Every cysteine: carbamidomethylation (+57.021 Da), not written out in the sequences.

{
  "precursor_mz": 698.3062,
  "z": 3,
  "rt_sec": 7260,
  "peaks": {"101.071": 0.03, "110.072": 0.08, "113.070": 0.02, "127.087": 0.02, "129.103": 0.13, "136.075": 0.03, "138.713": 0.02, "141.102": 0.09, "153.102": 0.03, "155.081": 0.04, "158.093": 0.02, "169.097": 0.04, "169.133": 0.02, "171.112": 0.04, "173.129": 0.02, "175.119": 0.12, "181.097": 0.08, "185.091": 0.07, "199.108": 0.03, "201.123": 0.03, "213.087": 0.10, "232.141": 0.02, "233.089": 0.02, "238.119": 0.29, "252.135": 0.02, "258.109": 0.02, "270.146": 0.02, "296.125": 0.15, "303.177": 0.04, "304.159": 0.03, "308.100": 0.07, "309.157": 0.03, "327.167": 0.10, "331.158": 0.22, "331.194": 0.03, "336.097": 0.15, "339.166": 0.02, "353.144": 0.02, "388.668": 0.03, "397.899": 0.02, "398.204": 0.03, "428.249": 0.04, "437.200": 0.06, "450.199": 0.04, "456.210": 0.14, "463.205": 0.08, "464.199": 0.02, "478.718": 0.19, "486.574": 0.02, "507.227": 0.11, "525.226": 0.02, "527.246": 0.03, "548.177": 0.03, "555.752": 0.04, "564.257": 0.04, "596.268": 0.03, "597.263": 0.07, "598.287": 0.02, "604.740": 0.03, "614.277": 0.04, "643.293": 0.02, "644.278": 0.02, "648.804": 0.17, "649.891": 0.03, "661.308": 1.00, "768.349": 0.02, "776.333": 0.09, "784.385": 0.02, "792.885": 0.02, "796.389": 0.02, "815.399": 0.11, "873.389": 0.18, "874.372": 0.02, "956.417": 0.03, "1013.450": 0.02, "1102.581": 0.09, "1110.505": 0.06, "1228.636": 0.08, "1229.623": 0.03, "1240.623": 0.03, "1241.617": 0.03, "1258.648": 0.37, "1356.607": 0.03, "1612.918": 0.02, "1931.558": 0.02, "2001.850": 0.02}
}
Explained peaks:
mz,ion
175.119,y1
232.141,y2
303.177,y3
463.205,y4
564.257,y5
661.308,y6
331.158,y6++
776.333,y7
388.668,y7++
873.389,y8
437.200,y8++
604.740,y11++
169.097,b2
270.146,b3
398.204,b4
527.246,b5
614.277,b6
784.385,b8
158.093,y1-NH3
643.293,y6-H2O
644.278,y6-NH3
956.417,y9-H3PO4
478.718,y9-H3PO4++
1013.450,y10-H3PO4
507.227,y10-H3PO4++
1110.505,y11-H3PO4
555.752,y11-H3PO4++
252.135,b3-H2O
596.268,b6-H2O
141.102,a2
127.087,internal PG-CO
155.081,internal PG
171.112,internal AV
173.129,internal VT-CO
181.097,internal PT-H2O
185.091,internal PD-CO
199.108,internal PT
201.123,internal VT
213.087,internal PD
258.109,internal QE
309.157,internal PTQ-H2O
327.167,internal PTQ
336.097,internal PGT[+79.9663]
456.210,internal PTQE
548.177,internal PGT[+79.9663]PD
101.071,Q immonium
Likeliest peptide: APTQESAVTPGT[+79.9663]PDPTCAGR - near certain
Modifications: phosphorylation on T12
Precursor mass error: +1.7 ppm
Share of listed intensity explained: 61%
Cleavages seen: 15 of 19
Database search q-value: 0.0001
Source protein: Tumor necrosis factor receptor superfamily member 13B (TNFRSF13B, O14836)
Species: Homo sapiens
Order not fixed by the main ion series: A1-P2, A7-V8, P10-T12

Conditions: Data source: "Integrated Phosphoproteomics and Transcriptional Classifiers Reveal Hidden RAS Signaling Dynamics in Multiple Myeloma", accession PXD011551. The specimen is from Homo sapiens. Experimental condition: health: multiple myeloma; strain: MM.1S; extract: phosphopeptide enrichment (Fe3+-IMAC). enzyme=trypsin. The mass spectrometer used was Q Exactive Plus, with HCD as the fragmentation method.